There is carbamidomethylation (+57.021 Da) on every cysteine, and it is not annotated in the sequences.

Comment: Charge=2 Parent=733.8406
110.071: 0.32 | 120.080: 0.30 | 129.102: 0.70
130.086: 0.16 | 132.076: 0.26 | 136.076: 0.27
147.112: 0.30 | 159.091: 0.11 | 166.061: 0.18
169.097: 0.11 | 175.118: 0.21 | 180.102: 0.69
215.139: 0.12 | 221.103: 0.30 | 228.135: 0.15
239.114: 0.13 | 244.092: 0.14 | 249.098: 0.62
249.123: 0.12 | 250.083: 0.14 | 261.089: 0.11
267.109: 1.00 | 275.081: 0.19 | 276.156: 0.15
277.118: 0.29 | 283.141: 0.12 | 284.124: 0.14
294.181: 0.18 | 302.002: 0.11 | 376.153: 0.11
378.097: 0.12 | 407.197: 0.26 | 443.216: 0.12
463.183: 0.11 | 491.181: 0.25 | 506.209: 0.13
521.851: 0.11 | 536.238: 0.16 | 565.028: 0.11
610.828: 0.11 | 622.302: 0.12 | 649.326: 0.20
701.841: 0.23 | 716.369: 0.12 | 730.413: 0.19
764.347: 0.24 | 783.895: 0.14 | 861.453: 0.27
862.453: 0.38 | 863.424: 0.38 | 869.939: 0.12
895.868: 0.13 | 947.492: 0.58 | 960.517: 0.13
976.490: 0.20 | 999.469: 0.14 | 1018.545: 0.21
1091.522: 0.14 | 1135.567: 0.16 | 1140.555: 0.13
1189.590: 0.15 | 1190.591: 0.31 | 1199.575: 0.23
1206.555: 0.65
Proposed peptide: IM(ox)DDIVDLEMEK
Probability: 99%
Not ruled out: -
Mods: oxidation on M2
Calculated mass: 1465.6680 Da
Error: -0.9 ppm
Share of listed intensity explained: 30%
Backbone bonds with an ion: 10 of 11
Measured neutral mass: 1465.667 Da
Stretches of unproven order: I1-M2
Labelled peaks:
y1 +K 147.112
y2 +E 276.156
y3 +M 407.197
y4 +E 536.238
y5 +L 649.326
y6 +D 764.347
y7 +V 863.424
y8 +I 976.490
y9 +D 1091.522
y10 +D 1206.555
b3 +IM(ox)D 376.153
b4 +D 491.181
y1-H2O 129.102
y1-NH3 130.086
a4 463.183
precursor-CH4SO^2+ 701.841
internal M(ox)DD 378.097
internal DDIV 443.216

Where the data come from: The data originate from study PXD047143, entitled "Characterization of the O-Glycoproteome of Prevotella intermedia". The sample comes from Prevotella intermedia ATCC 25611 = DSM 20706. Conditions of this sample: strain: ATCC 25611. Proteins were proteolysed with trypsin. The mass spectrometer used for acquisition was Orbitrap Fusion Lumos.